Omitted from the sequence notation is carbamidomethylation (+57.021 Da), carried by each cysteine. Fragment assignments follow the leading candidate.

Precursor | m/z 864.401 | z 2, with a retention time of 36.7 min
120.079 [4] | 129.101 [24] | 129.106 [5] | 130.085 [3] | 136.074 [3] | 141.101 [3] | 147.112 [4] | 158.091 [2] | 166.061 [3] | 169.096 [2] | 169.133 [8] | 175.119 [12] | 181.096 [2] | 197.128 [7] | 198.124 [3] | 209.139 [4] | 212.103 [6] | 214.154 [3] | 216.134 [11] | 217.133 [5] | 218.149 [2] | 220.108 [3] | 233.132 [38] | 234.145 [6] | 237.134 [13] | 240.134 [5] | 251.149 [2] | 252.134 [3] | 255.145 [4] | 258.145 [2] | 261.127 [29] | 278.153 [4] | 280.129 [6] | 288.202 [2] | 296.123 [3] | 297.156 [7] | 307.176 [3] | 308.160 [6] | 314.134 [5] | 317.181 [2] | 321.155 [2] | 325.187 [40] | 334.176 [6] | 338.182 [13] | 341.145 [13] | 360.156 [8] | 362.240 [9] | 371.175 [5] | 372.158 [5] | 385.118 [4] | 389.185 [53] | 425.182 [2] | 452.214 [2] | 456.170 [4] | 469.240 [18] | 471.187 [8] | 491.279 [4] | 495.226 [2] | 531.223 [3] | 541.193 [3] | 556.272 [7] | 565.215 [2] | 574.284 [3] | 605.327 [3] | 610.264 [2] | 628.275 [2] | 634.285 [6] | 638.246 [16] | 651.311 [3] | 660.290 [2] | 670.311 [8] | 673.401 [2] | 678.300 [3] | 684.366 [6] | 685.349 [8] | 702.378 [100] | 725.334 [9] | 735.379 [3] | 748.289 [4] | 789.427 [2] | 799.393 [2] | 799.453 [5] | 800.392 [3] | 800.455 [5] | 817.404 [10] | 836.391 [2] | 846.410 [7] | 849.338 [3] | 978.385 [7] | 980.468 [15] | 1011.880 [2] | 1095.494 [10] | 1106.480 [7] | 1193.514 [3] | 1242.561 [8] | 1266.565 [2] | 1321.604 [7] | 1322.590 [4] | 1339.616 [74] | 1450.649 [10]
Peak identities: 147.112 -> y1; 234.145 -> y2; 362.240 -> y3; 491.279 -> y4; 605.327 -> y5; 702.378 -> y6; 817.404 -> y7; 980.468 -> y8; 1095.494 -> y9; 1242.561 -> y10; 1339.616 -> y11; 670.311 -> y11(2+); 261.127 -> b2; 389.185 -> b3; 129.101 -> y1-18; 130.085 -> y1-17; 216.134 -> y2-18; 684.366 -> y6-18; 685.349 -> y6-17; 799.393 -> y7-18; 1321.604 -> y11-18; 1322.590 -> y11-17; 1450.649 -> y12-17; 725.334 -> y12-18(2+); 197.128 -> b2-64; 325.187 -> b3-64; 371.175 -> b3-18; 372.158 -> b3-17; 233.132 -> a2; 212.103 -> internal PN; 240.134 -> internal EK-18; 258.145 -> internal EK; 341.145 -> internal PNE; 360.156 -> internal PFD; 456.170 -> internal DPNE; 469.240 -> internal PNEK; 541.193 -> internal FDYD; 556.272 -> internal PNEKS; 638.246 -> internal PFDYD; 120.079 -> imm F; 136.074 -> imm Y
Candidate sequences: {"M[Oxidation]LQPFDYDPNEKSK": 0.99}
Elemental formula: C76H114N18O26S; Monoisotopic mass: 1726.7872 Da; Intensity explained: 71%; Bond coverage: 12 of 13

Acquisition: Species: Homo sapiens. Tandem mass spectra were obtained by HCD.